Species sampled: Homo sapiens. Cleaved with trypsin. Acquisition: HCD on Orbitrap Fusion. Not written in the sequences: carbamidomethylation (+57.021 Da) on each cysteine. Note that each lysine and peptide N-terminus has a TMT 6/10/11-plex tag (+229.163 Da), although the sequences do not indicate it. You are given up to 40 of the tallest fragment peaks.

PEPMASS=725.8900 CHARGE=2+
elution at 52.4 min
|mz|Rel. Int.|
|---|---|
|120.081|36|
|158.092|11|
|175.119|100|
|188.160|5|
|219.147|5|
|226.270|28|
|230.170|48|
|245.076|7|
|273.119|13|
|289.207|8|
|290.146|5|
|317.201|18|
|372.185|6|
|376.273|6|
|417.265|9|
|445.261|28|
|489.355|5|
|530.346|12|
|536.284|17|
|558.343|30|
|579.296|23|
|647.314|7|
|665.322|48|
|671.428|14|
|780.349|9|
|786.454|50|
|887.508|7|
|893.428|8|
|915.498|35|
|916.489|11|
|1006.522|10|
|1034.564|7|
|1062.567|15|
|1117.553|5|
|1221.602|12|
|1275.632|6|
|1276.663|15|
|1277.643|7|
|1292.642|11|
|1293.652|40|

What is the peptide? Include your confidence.
SQLIDEFVDR 0.99

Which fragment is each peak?
y1 = 175.119, y2 = 290.146, y4 = 536.284, y5 = 665.322, y6 = 780.349, y7 = 893.428, y8 = 1006.522, b1 = 317.201, b2 = 445.261, b3 = 558.343, b4 = 671.428, b5 = 786.454, b6 = 915.498, b7 = 1062.567, b9 = 1276.663, y1-NH3 = 158.092, y2-NH3 = 273.119, y3-NH3 = 372.185, y5-H2O = 647.314, y9-NH3 = 1117.553, a1 = 289.207, a2 = 417.265, a3 = 530.346, a6 = 887.508, DE internal = 245.076, F immonium = 120.081, intact tag = 230.170

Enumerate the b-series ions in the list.
b1, b2, b3, b4, b5, b6, b7 and b9.

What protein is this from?
Cohesin subunit SA-1 (STAG1, Q8WVM7), residues 659 to 668.